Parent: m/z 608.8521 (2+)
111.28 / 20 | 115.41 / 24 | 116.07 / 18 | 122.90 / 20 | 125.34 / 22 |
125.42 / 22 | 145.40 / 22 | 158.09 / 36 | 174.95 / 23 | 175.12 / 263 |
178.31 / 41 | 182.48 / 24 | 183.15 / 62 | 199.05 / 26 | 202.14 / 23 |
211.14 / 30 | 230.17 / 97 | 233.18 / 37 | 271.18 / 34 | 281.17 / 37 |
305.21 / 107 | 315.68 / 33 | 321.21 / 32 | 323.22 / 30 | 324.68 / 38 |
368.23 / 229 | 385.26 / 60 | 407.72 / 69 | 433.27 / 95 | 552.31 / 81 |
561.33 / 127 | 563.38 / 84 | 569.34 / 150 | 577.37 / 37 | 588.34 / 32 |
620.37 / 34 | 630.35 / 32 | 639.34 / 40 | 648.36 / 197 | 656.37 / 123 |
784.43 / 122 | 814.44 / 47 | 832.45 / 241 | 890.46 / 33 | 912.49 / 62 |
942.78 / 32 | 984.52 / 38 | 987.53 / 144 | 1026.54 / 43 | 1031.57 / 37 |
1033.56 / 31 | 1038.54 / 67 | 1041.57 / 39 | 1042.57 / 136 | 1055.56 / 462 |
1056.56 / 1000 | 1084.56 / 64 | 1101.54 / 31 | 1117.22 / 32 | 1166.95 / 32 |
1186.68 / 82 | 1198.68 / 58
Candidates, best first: {"(+304.21)-QQSPSPIR": "high, 98%"}
Calculated mass: 1215.6896 Da
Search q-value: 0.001
Fragment ions:
158.09 y1-NH3
175.12 y1
271.18 y2-NH3
305.21 tag ion
368.23 y3-NH3
385.26 y3
433.27 b1
552.31 y5-NH3
561.33 b2
569.34 y5
620.37 a3
630.35 b3-H2O
639.34 y6-NH3
648.36 b3
656.37 y6
784.43 y7
814.44 b5-H2O
832.45 b5

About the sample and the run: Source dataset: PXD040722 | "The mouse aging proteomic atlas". Source organism: Mus musculus. The sample: strain: C57BL/6J; genotype: wild type; mixed in run: ages 6, 15, 24 and 30 months. Proteins were subjected to digestion with trypsin. Instrument for these spectra: Orbitrap Fusion Lumos.